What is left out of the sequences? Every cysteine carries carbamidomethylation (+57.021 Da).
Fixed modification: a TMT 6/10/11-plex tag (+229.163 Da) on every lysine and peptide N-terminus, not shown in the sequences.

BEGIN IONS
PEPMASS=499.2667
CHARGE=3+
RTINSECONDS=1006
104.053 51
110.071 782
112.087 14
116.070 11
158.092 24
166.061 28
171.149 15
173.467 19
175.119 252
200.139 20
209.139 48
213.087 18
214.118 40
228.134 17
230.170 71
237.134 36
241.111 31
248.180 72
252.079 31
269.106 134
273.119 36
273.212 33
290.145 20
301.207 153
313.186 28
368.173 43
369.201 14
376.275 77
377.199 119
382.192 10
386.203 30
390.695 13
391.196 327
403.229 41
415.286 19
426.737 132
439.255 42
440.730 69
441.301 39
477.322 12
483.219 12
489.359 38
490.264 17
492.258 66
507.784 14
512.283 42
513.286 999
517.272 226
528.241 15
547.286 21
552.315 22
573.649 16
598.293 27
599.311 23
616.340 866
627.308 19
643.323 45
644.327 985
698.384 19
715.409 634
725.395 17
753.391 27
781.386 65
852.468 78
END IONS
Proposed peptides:
1. APDMHVVNLDR - 99%
Elemental formula: C61[13C]4H107N18[15N]O19S
Cleavages seen: 9 of 10
Protein: Large ribosomal subunit protein uL15/eL18 domain-containing protein (CTHT_0072180, G0SFU6)
Protein's organism: Chaetomium thermophilum
Precursor neutral mass: 1494.778 Da
Residues the ladder does not order: P2-D3
Ions assigned: M immonium at 104.05 | H immonium at 110.07 | R-NH3 immonium at 112.09 | y1-NH3+ at 158.09 | y1+ at 175.12 | int NL-CO at 200.14 | int HV-CO at 209.14 | int PD at 213.09 | int VN at 214.12 | int NL at 228.13 | tag ion at 230.17 | int HV at 237.13 | int MH-CO at 241.11 | int MH at 269.11 | y2-NH3+ at 273.12 | a1+ at 273.21 | y2+ at 290.15 | b1+ at 301.21 | int VVN at 313.19 | int MHV at 368.17 | b5-H2O++ at 382.19 | y3-NH3+ at 386.20 | b5++ at 391.20 | y3+ at 403.23 | y7++ at 426.74 | b6++ at 440.73 | b7++ at 490.26 | y8++ at 492.26 | b3+ at 513.29 | y4+ at 517.27 | b8++ at 547.29 | y10++ at 598.29 | y5-NH3+ at 599.31 | y5+ at 616.34 | b4+ at 644.33 | y6-NH3+ at 698.38 | y6+ at 715.41 | a5+ at 753.39 | b5+ at 781.39 | y7+ at 852.47

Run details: Origin (species): Thermochaetoides thermophila. Sample details: strain: CGMCC 3.17990; material: mycelium; medium: CCM medium; time: 3 days growth; temperature: 30, 50 and 55 °C mixed in one TMT set; fraction: 16. Protease for the digest: trypsin. Instrument: Q Exactive Plus; fragmentation: HCD.